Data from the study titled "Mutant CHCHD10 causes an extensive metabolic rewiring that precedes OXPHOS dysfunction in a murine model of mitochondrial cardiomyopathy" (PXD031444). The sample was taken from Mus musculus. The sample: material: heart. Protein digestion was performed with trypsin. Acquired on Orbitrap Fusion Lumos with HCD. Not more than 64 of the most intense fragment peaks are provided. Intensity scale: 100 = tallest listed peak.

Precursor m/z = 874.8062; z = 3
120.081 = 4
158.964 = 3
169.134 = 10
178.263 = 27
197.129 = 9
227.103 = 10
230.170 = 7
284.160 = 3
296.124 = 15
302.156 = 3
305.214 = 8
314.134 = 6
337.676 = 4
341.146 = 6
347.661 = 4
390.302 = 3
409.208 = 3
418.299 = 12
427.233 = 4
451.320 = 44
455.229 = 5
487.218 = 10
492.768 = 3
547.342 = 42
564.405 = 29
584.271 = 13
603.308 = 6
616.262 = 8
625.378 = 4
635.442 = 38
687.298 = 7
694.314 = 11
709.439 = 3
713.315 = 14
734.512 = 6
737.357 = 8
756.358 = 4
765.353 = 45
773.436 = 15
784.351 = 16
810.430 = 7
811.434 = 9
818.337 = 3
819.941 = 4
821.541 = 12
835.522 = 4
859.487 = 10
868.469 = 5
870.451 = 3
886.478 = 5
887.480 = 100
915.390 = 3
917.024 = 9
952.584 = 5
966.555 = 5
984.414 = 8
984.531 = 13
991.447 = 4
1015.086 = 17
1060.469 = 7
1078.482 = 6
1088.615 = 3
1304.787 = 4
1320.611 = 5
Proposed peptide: [TMTpro]-LEPENPPPYEEAMSVALK[TMTpro] (near certain)
PTMs: a TMTpro tag on the N-terminus and a TMTpro tag on K18; Molecular formula: C106[13C]14H190N22[15N]4O36S; Precursor error: +2.3 ppm; Protein match: Reticulon-4 (Rtn4, Q99P72); Protein's organism: Mus musculus
Annotated peaks: y1 (451.32), y2 (564.41), y3 (635.44), y4 (734.51), y5 (821.54), y6 (952.58), y12 2+ (819.94), y13 2+ (868.47), b1 (418.30), b2 (547.34), b4 (773.44), b5 (887.48), b6 (984.53), y12-NH3 2+ (811.43), b5-NH3 (870.45), a1 (390.30), a5 (859.49), internal-EP (227.10), internal-PEN (341.15), internal-PPPY (455.23), internal-PPYE (487.22), internal-PPPYE (584.27), internal-PPYEE (616.26), internal-PPYEEA (687.30), internal-PPPYEE (713.32), intact tag (305.21)